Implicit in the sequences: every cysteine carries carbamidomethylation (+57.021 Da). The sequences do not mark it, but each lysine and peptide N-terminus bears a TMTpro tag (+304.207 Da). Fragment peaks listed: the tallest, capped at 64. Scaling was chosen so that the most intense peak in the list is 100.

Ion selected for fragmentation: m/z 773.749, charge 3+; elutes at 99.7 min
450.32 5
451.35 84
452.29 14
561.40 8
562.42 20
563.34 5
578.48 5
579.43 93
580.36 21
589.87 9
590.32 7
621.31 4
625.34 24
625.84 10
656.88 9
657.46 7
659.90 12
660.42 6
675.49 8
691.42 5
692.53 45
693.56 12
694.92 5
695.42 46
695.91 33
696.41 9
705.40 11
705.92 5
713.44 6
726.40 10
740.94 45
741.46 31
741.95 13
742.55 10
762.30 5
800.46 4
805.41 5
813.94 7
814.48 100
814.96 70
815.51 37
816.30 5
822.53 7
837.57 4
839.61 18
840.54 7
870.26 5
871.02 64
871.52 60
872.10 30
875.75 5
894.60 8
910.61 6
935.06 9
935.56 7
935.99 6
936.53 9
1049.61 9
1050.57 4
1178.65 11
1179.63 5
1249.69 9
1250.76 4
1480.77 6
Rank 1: CSSSPLLEACAFLQK, 0.99
Modified residues: only the fixed ones | Molecular formula: C89[13C]14H169N21[15N]4O30S2 | Monoisotopic mass: 2318.2260 Da | Backbone bonds with an ion: 10 of 14
Identified fragments: {"y1 +K": 451.35, "y2 +Q": 579.43, "y3 +L": 692.53, "y4 +F": 839.61, "y5 +A": 910.61, "b4": 726.40, "b6 +PL": 936.53, "b7 +L": 1049.61, "b8 +E": 1178.65, "b8^2": 589.87, "b9 +A": 1249.69, "b9^2": 625.34, "b10^2 +C": 705.40, "b11 +A": 1480.77, "b11^2": 740.94, "b12^2 +F": 814.48, "b13^2 +L": 871.02, "b14^2 +Q": 935.06, "y2-H2O": 561.40, "y2-NH3": 562.42, "y3-NH3": 675.49, "y4-NH3": 822.53, "b3-H2O": 621.31, "y1 isotope": 452.29, "y2-NH3 isotope": 563.34, "y2 isotope": 580.36, "y3 isotope": 693.56, "y4 isotope": 840.54, "b7 isotope": 1050.57, "b8 isotope": 1179.63, "b9 isotope": 1250.76}

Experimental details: Sample origin: Macaca mulatta. Conditions of this sample: run type: fraction series; material: seminal fluid; mixed conditions: pre-THC, moderate THC, heavy THC and post-discontinuation samples plus pooled reference. For digestion, trypsin was used. MS/MS acquired on Orbitrap Fusion. Low-resolution MS/MS; allow 0.5 m/z on fragment masses.